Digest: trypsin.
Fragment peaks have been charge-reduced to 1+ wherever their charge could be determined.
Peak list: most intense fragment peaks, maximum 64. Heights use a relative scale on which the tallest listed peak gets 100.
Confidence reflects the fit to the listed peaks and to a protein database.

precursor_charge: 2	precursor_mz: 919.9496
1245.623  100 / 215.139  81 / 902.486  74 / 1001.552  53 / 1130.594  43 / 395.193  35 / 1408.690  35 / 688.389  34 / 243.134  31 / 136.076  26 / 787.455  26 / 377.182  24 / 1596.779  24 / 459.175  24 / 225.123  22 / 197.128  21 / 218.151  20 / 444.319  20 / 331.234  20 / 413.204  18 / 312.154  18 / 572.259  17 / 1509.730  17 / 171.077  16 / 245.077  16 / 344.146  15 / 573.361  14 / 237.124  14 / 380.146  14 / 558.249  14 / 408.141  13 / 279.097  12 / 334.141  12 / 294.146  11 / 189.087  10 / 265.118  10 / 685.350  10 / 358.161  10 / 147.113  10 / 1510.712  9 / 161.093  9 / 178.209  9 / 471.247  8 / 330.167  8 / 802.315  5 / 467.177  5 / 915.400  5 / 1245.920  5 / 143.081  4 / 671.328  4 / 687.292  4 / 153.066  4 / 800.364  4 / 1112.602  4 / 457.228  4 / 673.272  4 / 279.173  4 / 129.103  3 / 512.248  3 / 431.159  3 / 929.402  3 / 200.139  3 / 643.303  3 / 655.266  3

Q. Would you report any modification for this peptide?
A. No reportable modification.

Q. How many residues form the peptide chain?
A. It contains 16 residues.

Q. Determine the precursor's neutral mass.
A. 1837.885 Da = 2 × (m/z − 1.00728).

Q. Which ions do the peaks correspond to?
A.
147.113	y1 +K
218.151	y2 +A
331.234	y3 +L
444.319	y4 +L
573.361	y5 +E
688.389	y6 +D
787.455	y7 +V
902.486	y8 +D
1001.552	y9 +V
1130.594	y10 +E
1245.623	y11 +D
1408.690	y12 +Y
1509.730	y13 +T
1596.779	y14 +S
243.134	b2 +EL
330.167	b3 +S
129.103	y1-18
200.139	y2-18
225.123	b2-18
312.154	b3-18
413.204	b4-18
215.139	a2
161.093	int ST-28
171.077	int ST-18
189.087	int ST
237.124	int TY-28
245.077	int DE
265.118	int TY
279.097	int YD
344.146	int DEV
358.161	int DEL
380.146	int TYD
408.141	int YDE
457.228	int VDEL
459.175	int DEVD
467.177	int STYD
471.247	int DELL
136.076	Y immonium

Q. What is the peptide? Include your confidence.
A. ELSTYDEVDVDELLAK
How sure: almost certain, 99%

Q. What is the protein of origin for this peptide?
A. Tropomodulin-1 isoform X1 (LOC113500422, A0A7E5W8N8, Trichoplusia ni), residues 57 to 72.

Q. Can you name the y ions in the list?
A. y1, y2, y3, y4, y5, y6, y7, y8, y9, y10, y11, y12, y13 and y14.

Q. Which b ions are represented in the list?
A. b2 and b3.

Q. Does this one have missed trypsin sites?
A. Count: 0.